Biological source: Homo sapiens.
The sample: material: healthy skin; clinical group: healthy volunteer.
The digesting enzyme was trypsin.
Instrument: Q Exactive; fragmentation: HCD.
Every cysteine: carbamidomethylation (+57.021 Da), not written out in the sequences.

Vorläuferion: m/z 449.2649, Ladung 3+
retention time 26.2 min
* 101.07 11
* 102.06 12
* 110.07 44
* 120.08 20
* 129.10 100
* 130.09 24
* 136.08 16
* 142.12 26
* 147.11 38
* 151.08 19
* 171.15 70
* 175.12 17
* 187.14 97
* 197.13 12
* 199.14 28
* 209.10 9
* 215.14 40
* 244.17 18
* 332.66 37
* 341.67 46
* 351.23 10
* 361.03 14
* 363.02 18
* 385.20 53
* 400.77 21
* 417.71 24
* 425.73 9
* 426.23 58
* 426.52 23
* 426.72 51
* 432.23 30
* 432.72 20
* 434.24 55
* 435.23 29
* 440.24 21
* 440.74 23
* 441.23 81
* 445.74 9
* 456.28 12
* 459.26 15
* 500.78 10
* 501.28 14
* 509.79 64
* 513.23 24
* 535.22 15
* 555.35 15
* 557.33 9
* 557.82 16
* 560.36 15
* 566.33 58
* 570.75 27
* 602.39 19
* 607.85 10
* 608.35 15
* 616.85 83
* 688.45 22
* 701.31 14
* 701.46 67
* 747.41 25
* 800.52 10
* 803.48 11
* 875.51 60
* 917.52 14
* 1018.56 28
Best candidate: ITITNDKGRLSK, very strong, 99%
Modifications: none
Calculated monoisotopic mass: 1344.7725 Da
Precursor error: +0.3 ppm
Annotation:
147.11: y1
560.36: y5
688.45: y6
803.48: y7
917.52: y8
459.26: y8^2
1018.56: y9
509.79: y9^2
566.33: y10^2
616.85: y11^2
215.14: b2
129.10: y1-H2O
130.09: y1-NH3
500.78: y9-H2O^2
501.28: y9-NH3^2
557.33: y10-H2O^2
557.82: y10-NH3^2
607.85: y11-H2O^2
197.13: b2-H2O
187.14: a2
608.35: y11-H2O^2+i